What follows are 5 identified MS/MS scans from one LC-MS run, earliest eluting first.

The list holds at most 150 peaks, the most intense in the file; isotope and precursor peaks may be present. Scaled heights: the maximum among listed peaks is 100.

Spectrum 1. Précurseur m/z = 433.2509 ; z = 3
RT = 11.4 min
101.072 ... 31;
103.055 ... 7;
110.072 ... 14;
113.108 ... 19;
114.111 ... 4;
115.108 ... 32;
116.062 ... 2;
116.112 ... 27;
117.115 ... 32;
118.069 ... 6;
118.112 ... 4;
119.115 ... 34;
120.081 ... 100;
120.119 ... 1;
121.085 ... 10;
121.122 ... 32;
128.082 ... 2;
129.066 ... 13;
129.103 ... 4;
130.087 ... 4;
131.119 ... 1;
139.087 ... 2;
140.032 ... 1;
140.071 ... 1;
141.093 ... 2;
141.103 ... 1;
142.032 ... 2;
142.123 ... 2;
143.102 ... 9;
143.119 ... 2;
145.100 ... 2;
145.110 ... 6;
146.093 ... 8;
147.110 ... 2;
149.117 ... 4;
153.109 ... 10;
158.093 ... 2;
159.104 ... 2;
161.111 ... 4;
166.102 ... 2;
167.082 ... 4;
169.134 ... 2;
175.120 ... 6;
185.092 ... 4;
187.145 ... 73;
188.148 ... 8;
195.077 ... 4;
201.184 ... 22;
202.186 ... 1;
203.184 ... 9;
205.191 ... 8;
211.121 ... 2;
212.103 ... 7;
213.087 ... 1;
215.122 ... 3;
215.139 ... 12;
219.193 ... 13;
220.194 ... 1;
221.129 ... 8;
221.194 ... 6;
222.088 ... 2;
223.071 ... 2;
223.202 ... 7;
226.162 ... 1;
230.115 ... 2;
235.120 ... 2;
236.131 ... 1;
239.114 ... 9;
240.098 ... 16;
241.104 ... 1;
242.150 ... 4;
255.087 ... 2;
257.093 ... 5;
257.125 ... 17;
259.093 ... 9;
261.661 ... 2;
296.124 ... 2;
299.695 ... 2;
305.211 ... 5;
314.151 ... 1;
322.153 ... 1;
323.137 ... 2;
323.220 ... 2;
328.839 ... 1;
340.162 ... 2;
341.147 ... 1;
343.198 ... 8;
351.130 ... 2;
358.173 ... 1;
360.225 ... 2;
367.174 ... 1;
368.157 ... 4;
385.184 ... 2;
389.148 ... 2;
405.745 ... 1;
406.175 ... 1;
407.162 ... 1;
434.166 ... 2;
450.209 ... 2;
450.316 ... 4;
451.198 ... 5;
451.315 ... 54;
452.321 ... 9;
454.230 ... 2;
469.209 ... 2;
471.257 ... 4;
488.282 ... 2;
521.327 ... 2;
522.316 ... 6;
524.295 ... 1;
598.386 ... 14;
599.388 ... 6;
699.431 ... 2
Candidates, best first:
#1 TLQQQTFK[iTRAQ8plex] (near certain)
Marked peaks: [(101.072, "Imm-Q"), (113.108, "reporter"), (114.111, "reporter"), (115.108, "reporter"), (116.112, "reporter"), (117.115, "reporter"), (118.112, "reporter"), (119.115, "reporter"), (120.119, "reporter"), (121.122, "reporter"), (187.145, "a2"), (188.148, "a2 M+1"), (215.139, "b2"), (226.162, "y1++"), (299.695, "y2++"), (305.211, "cleaved tag"), (340.162, "int(QQT-H2O)"), (343.198, "b3"), (358.173, "int(QQT)"), (385.184, "int(QQQ)"), (451.315, "y1"), (452.321, "y1 M+1"), (454.230, "b4-NH3"), (471.257, "b4"), (598.386, "y2"), (599.388, "y2 M+1"), (699.431, "y3")]

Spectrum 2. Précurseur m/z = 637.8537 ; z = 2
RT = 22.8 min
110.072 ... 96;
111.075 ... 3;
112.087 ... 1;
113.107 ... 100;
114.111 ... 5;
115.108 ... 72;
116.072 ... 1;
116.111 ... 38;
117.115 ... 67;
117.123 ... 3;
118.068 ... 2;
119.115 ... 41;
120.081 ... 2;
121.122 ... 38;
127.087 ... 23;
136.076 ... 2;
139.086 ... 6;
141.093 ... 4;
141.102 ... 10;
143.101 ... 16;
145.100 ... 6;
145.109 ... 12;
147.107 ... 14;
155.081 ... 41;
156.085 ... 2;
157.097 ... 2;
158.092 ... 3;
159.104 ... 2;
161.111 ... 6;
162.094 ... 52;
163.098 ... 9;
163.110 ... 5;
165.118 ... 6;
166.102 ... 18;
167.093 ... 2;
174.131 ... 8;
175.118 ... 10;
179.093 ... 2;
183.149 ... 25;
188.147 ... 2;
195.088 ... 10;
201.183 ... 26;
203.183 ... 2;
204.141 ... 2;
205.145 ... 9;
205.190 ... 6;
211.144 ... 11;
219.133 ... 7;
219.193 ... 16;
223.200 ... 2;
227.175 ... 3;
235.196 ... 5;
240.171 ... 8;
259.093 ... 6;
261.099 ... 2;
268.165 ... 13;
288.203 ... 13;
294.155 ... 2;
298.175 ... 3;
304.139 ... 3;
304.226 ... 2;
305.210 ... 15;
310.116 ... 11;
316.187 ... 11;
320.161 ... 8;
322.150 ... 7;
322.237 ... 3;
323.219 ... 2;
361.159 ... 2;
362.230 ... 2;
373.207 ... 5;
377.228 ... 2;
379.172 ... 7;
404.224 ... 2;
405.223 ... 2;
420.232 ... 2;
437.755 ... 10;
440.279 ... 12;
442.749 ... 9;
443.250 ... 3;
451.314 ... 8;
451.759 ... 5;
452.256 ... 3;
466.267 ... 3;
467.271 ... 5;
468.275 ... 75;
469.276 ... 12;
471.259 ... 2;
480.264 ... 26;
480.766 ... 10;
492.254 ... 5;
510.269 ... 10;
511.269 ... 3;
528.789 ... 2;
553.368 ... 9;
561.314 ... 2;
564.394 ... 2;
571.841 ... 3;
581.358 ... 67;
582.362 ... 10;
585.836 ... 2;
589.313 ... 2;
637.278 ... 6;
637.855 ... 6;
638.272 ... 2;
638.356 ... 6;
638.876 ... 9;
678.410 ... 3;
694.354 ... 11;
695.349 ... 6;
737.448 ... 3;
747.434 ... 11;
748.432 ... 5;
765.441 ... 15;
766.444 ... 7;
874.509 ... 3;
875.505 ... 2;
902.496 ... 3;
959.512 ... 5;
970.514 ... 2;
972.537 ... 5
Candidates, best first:
#1 [iTRAQ8plex]-YIPSHGPLS (near certain)
Marked peaks: [(110.072, "Imm-H"), (111.075, "Imm-H M+1"), (113.107, "reporter"), (114.111, "reporter"), (115.108, "reporter"), (116.111, "reporter"), (117.115, "reporter"), (117.123, "reporter"), (119.115, "reporter"), (121.122, "reporter"), (127.087, "int(GP-CO)"), (136.076, "Imm-Y"), (155.081, "int(GP)"), (156.085, "int(GP) M+1"), (167.093, "int(HG-CO)"), (183.149, "int(IP-CO)"), (195.088, "int(HG)"), (211.144, "int(IP)"), (219.133, "y2"), (268.165, "int(GPL)"), (298.175, "y3-H2O"), (304.139, "int(PSH-H2O)"), (305.210, "cleaved tag"), (316.187, "y3"), (322.150, "int(PSH)"), (373.207, "y4"), (379.172, "int(PSHG)"), (404.224, "y8++"), (405.223, "int(HGPL)"), (440.279, "a1"), (442.749, "b5-H2O++"), (443.250, "b5-H2O++ M+1"), (451.759, "b5++"), (468.275, "b1"), (469.276, "b1 M+1"), (471.259, "b6-H2O++"), (480.264, "b6++"), (480.766, "b6++ M+1"), (492.254, "y5-H2O"), (510.269, "y5"), (511.269, "y5 M+1"), (528.789, "b7++"), (553.368, "a2"), (581.358, "b2"), (582.362, "b2 M+1"), (637.855, "precursor++"), (638.356, "precursor++ M+1"), (678.410, "b3"), (694.354, "y7"), (737.448, "a4"), (747.434, "b4-H2O"), (748.432, "b4-H2O M+1"), (765.441, "b4"), (766.444, "b4 M+1"), (874.509, "a5"), (875.505, "a5 M+1"), (902.496, "b5"), (959.512, "b6")]

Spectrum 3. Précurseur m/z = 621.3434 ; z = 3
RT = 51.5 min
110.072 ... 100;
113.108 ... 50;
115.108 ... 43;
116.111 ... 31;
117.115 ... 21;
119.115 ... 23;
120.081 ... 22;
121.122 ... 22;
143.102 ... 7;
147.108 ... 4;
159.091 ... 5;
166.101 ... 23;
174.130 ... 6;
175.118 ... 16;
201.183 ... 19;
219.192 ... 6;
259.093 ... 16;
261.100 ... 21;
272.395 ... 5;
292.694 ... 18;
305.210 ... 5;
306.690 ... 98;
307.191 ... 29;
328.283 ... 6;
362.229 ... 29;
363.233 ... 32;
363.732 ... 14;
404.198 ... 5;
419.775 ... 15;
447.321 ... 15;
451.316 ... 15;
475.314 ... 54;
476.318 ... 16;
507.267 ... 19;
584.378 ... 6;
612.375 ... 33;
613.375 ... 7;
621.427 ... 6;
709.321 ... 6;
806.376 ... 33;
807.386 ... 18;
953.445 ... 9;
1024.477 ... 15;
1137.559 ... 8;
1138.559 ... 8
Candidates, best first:
#1 [iTRAQ8plex]-GLHILAFPSN[Deamidated]QFGR (very likely)
Marked peaks: [(110.072, "Imm-H"), (113.108, "reporter"), (115.108, "reporter"), (116.111, "reporter"), (117.115, "reporter"), (119.115, "reporter"), (121.122, "reporter"), (175.118, "y1"), (305.210, "cleaved tag"), (306.690, "b3++"), (307.191, "b3++ M+1"), (362.229, "b1"), (363.233, "b4++"), (363.732, "b4++ M+1"), (419.775, "b5++"), (447.321, "a2"), (475.314, "b2"), (476.318, "b2 M+1"), (507.267, "y4"), (584.378, "a3"), (612.375, "b3"), (613.375, "b3 M+1"), (709.321, "y6"), (806.376, "y7"), (807.386, "y7 M+1"), (953.445, "y8"), (1024.477, "y9"), (1137.559, "y10"), (1138.559, "y10 M+1")]

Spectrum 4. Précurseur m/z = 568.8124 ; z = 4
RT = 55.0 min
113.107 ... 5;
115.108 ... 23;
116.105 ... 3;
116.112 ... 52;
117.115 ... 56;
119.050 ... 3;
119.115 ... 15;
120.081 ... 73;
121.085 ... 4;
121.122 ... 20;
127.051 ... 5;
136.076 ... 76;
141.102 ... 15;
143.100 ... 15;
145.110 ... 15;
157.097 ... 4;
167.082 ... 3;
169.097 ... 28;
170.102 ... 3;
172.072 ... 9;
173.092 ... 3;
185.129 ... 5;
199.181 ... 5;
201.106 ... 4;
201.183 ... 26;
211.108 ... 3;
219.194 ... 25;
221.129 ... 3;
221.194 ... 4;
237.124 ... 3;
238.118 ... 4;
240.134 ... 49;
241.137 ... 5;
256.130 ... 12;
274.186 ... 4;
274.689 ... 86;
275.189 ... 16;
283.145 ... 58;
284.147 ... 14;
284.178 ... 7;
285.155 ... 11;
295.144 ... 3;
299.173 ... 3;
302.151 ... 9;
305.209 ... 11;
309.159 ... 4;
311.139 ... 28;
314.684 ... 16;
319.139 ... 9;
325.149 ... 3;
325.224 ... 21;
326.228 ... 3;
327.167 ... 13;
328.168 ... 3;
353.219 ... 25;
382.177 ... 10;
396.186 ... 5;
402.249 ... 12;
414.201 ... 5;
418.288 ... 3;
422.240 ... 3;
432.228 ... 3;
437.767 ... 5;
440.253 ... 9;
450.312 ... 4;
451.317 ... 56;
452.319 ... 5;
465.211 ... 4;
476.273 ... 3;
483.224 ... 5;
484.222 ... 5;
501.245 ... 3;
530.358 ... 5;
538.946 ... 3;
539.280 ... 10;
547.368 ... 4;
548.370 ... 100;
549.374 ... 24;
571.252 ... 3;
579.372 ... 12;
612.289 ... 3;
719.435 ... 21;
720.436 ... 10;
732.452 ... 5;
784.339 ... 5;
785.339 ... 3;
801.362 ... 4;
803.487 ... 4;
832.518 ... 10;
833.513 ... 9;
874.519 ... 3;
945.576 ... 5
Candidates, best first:
#1 YFATFGNLSSPAAIIGNPK[iTRAQ8plex] (very likely)
Marked peaks: [(113.107, "reporter"), (115.108, "reporter"), (116.105, "reporter"), (116.112, "reporter"), (117.115, "reporter"), (119.115, "reporter"), (121.122, "reporter"), (136.076, "Imm-Y"), (141.102, "int(PA-CO)"), (169.097, "int(PA)"), (170.102, "int(PA) M+1"), (172.072, "int(GN)"), (173.092, "int(AT)"), (185.129, "int(AI)"), (238.118, "int(SPA-H2O)"), (240.134, "int(PAA)"), (241.137, "int(PAA) M+1"), (256.130, "int(SPA)"), (274.689, "y2++"), (275.189, "y2++ M+1"), (283.145, "a2"), (284.147, "a2 M+1"), (285.155, "int(GNL)"), (311.139, "b2"), (319.139, "int(FGN)"), (327.167, "int(SPAA)"), (328.168, "int(SPAA) M+1"), (353.219, "int(PAAI)"), (382.177, "b3"), (451.317, "y1"), (452.319, "y1 M+1"), (465.211, "b4-H2O"), (483.224, "b4"), (530.358, "y2-H2O"), (548.370, "y2"), (549.374, "y2 M+1"), (719.435, "y4"), (720.436, "y4 M+1"), (801.362, "b7"), (832.518, "y5")]

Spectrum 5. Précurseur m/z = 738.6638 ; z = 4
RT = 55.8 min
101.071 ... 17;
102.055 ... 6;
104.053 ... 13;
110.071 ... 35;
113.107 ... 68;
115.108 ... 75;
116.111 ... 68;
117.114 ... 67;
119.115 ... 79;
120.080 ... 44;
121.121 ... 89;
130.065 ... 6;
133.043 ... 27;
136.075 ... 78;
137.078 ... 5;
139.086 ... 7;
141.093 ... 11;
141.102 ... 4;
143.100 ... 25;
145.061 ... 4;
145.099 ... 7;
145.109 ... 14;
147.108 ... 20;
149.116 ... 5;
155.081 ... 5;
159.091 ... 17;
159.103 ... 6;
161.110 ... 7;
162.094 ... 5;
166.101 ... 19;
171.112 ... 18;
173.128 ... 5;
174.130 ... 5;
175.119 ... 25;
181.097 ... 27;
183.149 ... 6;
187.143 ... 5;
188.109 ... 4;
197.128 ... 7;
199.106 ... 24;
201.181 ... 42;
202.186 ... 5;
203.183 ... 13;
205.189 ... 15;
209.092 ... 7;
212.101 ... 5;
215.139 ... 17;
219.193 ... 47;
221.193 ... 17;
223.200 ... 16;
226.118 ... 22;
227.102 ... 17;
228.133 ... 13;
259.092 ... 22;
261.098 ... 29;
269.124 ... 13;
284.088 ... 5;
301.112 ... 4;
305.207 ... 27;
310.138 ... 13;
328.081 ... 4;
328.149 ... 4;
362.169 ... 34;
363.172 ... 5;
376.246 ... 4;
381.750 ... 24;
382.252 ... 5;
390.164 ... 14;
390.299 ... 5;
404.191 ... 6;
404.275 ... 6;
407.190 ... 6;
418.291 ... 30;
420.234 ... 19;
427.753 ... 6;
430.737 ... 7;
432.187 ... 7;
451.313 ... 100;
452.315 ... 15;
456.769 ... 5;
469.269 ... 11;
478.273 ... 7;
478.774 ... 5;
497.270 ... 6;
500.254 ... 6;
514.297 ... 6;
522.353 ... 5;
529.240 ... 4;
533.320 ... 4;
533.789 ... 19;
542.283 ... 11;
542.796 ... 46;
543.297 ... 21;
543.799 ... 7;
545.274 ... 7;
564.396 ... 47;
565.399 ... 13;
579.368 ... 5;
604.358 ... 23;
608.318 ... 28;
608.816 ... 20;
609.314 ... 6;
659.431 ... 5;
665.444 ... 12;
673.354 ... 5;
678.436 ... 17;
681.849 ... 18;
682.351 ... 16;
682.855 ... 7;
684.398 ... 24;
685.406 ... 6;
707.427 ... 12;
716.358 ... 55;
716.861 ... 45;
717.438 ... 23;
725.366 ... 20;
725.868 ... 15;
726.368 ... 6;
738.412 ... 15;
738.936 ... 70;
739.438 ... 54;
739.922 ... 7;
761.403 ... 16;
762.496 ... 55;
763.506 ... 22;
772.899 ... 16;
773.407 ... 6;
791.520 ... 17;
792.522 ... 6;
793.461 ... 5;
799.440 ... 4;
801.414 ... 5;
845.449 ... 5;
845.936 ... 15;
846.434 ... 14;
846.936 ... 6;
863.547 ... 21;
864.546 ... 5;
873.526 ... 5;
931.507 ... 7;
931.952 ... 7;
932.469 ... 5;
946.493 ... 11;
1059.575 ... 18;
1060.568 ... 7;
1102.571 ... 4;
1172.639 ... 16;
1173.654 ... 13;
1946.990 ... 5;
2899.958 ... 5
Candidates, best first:
#1 [iTRAQ8plex]-DIALHTEMFSIQN[Deamidated]GLLTPTLK[iTRAQ8plex] (very likely)
Marked peaks: [(101.071, "Imm-Q"), (102.055, "Imm-E"), (104.053, "Imm-M"), (110.071, "Imm-H"), (113.107, "reporter"), (115.108, "reporter"), (116.111, "reporter"), (117.114, "reporter"), (119.115, "reporter"), (121.121, "reporter"), (301.112, "int(QN[Deamidated]G)"), (381.750, "y4++"), (382.252, "y4++ M+1"), (420.234, "b1"), (427.753, "b5++"), (451.313, "y1"), (452.315, "y1 M+1"), (469.269, "b6-H2O++"), (478.273, "b6++"), (478.774, "b6++ M+1"), (533.320, "b2"), (533.789, "b7-H2O++"), (542.796, "b7++"), (543.297, "b7++ M+1"), (543.799, "b7++ M+2"), (564.396, "y2"), (565.399, "y2 M+1"), (604.358, "b3"), (608.318, "b8++"), (608.816, "b8++ M+1"), (609.314, "b8++ M+2"), (665.444, "y3"), (681.849, "b9++"), (682.351, "b9++ M+1"), (682.855, "b9++ M+2"), (716.358, "b10-H2O++"), (716.861, "b10-H2O++ M+1"), (717.438, "b4"), (725.366, "b10++"), (725.868, "b10++ M+1"), (726.368, "b10++ M+2"), (762.496, "y4"), (763.506, "y4 M+1"), (772.899, "b11-H2O++"), (773.407, "b11-H2O++ M+1"), (845.936, "b12++"), (846.434, "b12++ M+1"), (846.936, "b12++ M+2"), (863.547, "y5"), (864.546, "y5 M+1"), (931.952, "b14++")]

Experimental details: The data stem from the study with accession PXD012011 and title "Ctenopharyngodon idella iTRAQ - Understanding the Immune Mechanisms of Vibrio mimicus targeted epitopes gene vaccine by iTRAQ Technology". Source organism: Ctenopharyngodon idella. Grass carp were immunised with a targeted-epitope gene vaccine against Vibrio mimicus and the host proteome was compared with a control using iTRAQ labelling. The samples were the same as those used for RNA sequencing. Protein cleavage by trypsin. Spectra were acquired on Q Exactive.